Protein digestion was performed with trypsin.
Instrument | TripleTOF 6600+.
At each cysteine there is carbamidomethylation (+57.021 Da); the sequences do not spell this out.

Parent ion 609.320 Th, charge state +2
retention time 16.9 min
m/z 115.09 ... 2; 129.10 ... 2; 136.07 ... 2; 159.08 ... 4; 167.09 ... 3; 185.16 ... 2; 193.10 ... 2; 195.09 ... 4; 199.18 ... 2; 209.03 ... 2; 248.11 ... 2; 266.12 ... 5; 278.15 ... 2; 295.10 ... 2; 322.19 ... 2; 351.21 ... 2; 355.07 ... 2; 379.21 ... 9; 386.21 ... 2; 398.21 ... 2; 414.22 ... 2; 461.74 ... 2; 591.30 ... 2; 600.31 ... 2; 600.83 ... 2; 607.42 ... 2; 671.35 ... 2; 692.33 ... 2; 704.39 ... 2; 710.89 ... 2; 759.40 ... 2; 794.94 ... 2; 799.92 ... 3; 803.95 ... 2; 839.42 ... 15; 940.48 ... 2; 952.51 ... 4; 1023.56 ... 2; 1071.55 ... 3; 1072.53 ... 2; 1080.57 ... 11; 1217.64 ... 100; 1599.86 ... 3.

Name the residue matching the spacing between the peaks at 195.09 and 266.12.
The match is alanine (A): gap 71.03, residue mass 71.04.

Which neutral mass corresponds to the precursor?
1216.625 Da, where the mass equals 2 times (m/z − 1.00728).

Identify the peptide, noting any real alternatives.
1) HGAIPLSTYMK - high, 99%

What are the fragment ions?
1217.64 [prec] | 839.42 [y7] | 1080.57 [y10] | 379.21 [b4] | 266.12 [b3] | 195.09 [b2] | 952.51 [y8] | 1071.55 [b10] | 940.48 [b9] | 248.11 [b3-H2O] | 600.31 [prec-H2O(2+)] | 1023.56 [y9] | 129.10 [y1-H2O] | 278.15 [y2] | 461.74 [b9-H2O(2+)]

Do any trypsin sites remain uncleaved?
Count: 0.

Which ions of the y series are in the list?
y2, y7, y8, y9 and y10.

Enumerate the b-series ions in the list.
b2, b3, b4, b9 and b10.